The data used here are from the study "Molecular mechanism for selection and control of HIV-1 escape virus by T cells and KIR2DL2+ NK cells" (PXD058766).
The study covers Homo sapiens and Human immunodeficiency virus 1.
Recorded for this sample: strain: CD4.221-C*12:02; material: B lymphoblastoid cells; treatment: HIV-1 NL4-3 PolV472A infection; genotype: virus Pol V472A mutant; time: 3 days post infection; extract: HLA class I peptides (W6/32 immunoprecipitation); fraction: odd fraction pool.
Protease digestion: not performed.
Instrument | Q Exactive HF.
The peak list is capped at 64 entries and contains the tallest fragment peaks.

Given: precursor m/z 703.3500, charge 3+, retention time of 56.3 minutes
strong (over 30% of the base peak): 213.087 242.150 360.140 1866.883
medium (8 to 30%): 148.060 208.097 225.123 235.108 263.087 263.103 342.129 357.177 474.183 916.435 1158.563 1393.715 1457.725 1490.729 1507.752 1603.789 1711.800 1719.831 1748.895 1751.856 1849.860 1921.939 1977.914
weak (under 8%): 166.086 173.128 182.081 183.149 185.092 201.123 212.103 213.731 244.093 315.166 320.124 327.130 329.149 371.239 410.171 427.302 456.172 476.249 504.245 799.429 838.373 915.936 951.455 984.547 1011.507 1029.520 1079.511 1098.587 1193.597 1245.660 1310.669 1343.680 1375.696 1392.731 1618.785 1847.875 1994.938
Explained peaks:
148.060  y1
173.128  int SI-CO
185.092  int PD-CO
201.123  int SI
212.103  int NP
213.087  int PD
225.123  b2-NH3
235.108  int DF-CO
242.150  b2
244.093  int QD
263.087  y2
263.103  int DF
315.166  int GKE
327.130  int NPD
342.129  y3-H2O
357.177  b3
360.140  y3
410.171  int DFF
456.172  y4-H2O
474.183  y4
476.249  a4
504.245  b4
916.435  y8
1011.507  y9-H2O
1029.520  y9
1079.511  b9
1158.563  y10
1343.680  y12
1457.725  y13
1748.895  b15
1751.856  y15
1849.860  y16-NH3
1866.883  y16
1977.914  y17-NH3
1994.938  y17
Leading candidate: LQDFFNGKELNKSINPDE [almost certain]
Modifications: none | Molecular formula: C93H142N24O32 | Theoretical neutral mass: 2107.0222 Da | Mass error: +2.8 ppm | Bonds covered: 13 of 17 | Precursor neutral mass: 2107.028 Da | Stretches of unproven order: G7-K8, N11-I14